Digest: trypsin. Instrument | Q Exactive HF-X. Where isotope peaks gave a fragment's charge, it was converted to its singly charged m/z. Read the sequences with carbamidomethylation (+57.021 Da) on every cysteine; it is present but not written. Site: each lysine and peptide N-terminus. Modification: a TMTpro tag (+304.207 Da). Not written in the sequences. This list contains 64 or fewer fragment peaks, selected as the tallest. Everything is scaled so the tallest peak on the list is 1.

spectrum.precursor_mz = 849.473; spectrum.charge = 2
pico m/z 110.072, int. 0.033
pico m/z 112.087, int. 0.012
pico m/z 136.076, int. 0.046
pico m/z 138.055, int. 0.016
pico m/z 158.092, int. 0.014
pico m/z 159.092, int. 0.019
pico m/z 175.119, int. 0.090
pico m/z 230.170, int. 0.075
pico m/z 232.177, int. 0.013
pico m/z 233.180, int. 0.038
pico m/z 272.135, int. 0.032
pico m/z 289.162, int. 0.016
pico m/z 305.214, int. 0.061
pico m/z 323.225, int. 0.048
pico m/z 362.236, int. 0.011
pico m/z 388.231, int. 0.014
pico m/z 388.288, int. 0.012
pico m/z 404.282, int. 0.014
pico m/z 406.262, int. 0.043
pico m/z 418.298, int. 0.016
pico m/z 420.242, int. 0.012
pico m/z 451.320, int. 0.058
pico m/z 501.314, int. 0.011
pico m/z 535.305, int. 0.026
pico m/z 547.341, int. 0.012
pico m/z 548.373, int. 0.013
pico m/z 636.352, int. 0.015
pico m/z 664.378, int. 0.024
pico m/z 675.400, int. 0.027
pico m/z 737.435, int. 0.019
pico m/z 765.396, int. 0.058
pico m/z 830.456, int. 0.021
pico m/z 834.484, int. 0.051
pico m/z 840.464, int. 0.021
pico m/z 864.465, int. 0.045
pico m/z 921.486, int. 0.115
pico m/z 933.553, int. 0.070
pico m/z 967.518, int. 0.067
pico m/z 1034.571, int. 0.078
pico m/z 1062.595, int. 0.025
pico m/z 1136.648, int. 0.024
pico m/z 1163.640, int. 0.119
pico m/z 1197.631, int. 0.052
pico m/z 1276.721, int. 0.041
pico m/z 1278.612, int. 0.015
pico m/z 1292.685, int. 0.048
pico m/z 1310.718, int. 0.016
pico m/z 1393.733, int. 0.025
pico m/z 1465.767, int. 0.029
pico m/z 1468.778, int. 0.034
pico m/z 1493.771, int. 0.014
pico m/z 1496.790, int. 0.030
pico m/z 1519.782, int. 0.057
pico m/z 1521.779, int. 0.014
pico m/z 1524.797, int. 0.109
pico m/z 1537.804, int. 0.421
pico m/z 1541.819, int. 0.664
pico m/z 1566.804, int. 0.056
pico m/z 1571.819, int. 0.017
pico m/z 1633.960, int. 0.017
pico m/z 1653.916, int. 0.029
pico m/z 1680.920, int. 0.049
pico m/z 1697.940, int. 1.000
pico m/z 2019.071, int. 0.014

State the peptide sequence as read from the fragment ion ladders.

The precursor sits at m/z 849.473 with charge 2+, so the neutral mass is 1696.931 Da.

y ions in order from the C-terminus, measured from water plus a proton (19.018):
y1 175.119: +156.101 = R
y2 289.162: +114.043 = N
y3 388.231: +99.069 = V
y4 501.314: +113.083 = L/I
y5 664.378: +163.064 = Y
y7 834.484: +170.106 = perhaps A + V, or G + L/I (order unknown)
y8 933.553: +99.069 = V
y9 1062.595: +129.042 = E
y10 1163.640: +101.045 = T
y11 1292.685: +129.045 = E
MH+ exceeds the last y ion by 405.25, corresponding to T with the terminal +304.21

From the N-terminus, the b series, with one proton (1.007) as its origin:
b1 406.262: +405.255 = T with the terminal +304.21
b2 535.305: +129.043 = E
b3 636.352: +101.047 = T
b4 765.396: +129.044 = E
b5 864.465: +99.069 = V
b6 921.486: +57.021 = G
b7 1034.571: +113.085 = L/I
b8 1197.631: +163.060 = Y
b9 1310.718: +113.087 = L/I
MH+ less water exceeds the last b ion by 369.21, corresponding to a gap of unknown composition

TETEVGIYIVNR, calculated mass 1696.932 Da, is the peptide that was matched. Telling L from I takes more than these masses.

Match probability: 0.99
Matched peaks: 1697.940 is precursor; 1163.640 is y10; 921.486 is b6; 175.119 is y1; 1034.571 is b7; 933.553 is y8; 305.214 is cleaved tag; 765.396 is b4; 1197.631 is b8; 834.484 is y7; 1292.685 is y11; 136.076 is Y immonium; 864.465 is b5; 406.262 is b1; 272.135 is y2-NH3; 535.305 is b2; 1062.595 is y9; 664.378 is y5; 840.464 is precursor-H2O++; 1310.718 is b9; 289.162 is y2; 636.352 is b3; 158.092 is y1-NH3; 388.231 is y3; 112.087 is R-NH3 immonium; 501.314 is y4